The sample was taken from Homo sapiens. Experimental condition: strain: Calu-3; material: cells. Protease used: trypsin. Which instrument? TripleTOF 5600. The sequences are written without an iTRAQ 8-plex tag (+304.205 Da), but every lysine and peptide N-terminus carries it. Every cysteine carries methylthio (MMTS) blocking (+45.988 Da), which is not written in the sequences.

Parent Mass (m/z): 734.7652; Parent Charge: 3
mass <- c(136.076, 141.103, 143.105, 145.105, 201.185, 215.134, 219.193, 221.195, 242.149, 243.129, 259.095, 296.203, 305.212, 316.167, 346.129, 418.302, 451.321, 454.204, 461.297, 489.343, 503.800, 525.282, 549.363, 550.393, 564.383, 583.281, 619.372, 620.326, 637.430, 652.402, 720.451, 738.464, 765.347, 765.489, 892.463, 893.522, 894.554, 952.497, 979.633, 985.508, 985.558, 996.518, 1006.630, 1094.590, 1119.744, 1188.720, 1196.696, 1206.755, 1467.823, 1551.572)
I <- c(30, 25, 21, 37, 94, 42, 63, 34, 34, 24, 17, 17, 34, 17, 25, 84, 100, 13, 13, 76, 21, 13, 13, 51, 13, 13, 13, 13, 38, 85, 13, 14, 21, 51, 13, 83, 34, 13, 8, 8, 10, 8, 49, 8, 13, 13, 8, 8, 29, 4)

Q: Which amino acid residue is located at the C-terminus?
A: Lysine, i.e. K.

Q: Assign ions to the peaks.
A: 136.076 imm(Y); 259.095 internal EE; 346.129 internal SEE; 418.302 b1; 451.321 y1; 489.343 b2; 550.393 y2; 637.430 y3; 652.402 b3; 720.451 y4-H2O; 738.464 y4; 765.489 b4; 1006.630 b6; 1188.720 b8-H2O; 1196.696 y8; 1206.755 b8

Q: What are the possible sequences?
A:
#1 LAYLQILSEETSVK (almost certain)